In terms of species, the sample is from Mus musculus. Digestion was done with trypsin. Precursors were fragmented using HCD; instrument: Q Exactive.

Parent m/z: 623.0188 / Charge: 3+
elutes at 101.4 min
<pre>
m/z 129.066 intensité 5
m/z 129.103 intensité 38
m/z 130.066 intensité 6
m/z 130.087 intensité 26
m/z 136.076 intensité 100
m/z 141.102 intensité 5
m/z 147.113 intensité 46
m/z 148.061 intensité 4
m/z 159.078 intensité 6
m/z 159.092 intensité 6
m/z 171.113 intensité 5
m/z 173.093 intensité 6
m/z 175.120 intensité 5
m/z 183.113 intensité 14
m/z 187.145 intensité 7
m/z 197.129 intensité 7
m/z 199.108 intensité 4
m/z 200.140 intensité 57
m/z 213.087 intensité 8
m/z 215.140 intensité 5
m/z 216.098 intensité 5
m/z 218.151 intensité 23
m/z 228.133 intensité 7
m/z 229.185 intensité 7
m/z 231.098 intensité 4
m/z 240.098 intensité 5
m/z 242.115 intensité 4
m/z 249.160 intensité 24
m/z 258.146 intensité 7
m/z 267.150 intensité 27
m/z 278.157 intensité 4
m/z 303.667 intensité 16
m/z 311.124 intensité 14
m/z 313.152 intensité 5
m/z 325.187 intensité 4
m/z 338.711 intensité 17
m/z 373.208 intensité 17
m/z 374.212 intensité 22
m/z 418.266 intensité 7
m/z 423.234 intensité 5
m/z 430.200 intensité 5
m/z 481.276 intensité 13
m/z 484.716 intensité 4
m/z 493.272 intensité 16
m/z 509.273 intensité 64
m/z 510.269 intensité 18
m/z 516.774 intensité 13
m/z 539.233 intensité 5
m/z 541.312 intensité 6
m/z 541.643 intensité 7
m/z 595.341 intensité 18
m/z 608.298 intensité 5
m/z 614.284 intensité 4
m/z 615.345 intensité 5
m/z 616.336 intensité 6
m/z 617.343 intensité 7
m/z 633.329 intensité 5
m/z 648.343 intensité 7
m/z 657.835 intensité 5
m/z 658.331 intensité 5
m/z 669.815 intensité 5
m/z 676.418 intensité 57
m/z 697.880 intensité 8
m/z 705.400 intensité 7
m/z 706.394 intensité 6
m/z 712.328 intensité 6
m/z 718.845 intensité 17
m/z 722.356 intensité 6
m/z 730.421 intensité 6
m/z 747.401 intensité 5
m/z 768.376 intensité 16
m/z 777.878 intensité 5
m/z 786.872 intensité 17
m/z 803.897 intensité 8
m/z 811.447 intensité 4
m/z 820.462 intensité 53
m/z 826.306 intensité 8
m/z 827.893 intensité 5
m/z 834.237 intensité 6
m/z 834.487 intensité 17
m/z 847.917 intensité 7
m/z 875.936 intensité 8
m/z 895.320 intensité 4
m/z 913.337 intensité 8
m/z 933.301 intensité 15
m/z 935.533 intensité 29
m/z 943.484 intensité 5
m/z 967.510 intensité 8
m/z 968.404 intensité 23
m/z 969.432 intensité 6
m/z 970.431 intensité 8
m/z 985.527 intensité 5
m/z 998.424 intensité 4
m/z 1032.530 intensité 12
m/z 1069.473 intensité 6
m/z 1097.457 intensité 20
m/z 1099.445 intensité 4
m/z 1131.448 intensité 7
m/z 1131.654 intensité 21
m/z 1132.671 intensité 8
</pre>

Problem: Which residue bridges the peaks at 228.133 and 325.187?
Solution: Subtraction gives 97.054, which matches the residue mass of proline (P) (97.053).

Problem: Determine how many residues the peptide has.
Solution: Residues: 19.

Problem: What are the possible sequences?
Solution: NLPPSGAVPVTGTPPHVVK (confident, 99%)

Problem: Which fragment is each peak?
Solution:
* 129.103 = y1-18
* 130.087 = y1-17
* 147.113 = y1
* 200.140 = a2
* 216.098 = internal SGA
* 228.133 = b2
* 242.115 = internal PSG
* 258.146 = internal VTG
* 313.152 = internal PSGA
* 325.187 = b3
* 338.711 = y6(2+)
* 481.276 = a5
* 509.273 = b5
* 617.343 = prec-17(3+)
* 676.418 = y6
* 811.447 = b17(2+)
* 820.462 = y17(2+)
* 834.487 = y8
* 935.533 = y9
* 1131.654 = y11

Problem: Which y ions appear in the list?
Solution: y1, y6, y8, y9, y11 and y17.